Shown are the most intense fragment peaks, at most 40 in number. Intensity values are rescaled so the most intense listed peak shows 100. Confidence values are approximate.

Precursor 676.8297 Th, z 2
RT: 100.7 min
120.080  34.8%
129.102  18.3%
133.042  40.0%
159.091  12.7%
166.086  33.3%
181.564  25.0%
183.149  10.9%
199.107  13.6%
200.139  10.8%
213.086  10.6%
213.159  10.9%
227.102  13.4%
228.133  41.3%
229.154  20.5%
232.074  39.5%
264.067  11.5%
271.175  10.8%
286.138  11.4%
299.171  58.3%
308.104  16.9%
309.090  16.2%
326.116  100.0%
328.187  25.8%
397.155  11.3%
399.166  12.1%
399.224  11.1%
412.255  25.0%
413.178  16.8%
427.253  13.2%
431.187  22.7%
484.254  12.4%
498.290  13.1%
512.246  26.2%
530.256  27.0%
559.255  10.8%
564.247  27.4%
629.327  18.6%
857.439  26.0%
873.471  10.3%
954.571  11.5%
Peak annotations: y1+ 166.086, y2+ 326.116, y3+ 397.155, b5+ 431.187, b6+ 530.256, b7+ 629.327, b9+ 857.439, y2-H2O+ 308.104, b5-H2O+ 413.178, b6-H2O+ 512.246, internal GAV 228.133, internal DVA 286.138, internal VLD 328.187, internal LDVA 399.224, internal VVLD 427.253, imm(F) 120.080, imm(C(cam)) 133.042
Candidates:
1) SSQGAVVLDVAC[Carbamidomethyl]F (very high)
Modifications: carbamidomethylation on C12 | Elemental formula: C58H93N15O20S | Precursor error: +0.5 ppm | Explained intensity: 54% | Cleavages seen: 7 of 12 | Protein: Diacylglycerol kinase theta (DGKQ, P52824) | Protein positions: 537-549 | Species: Homo sapiens | Measured neutral mass: 1351.645 Da

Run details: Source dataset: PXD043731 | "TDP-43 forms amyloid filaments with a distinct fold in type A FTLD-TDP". Source organism: Homo sapiens. Digestion: chymotrypsin. For these measurements the instrument was Orbitrap Eclipse and fragmentation was done by HCD.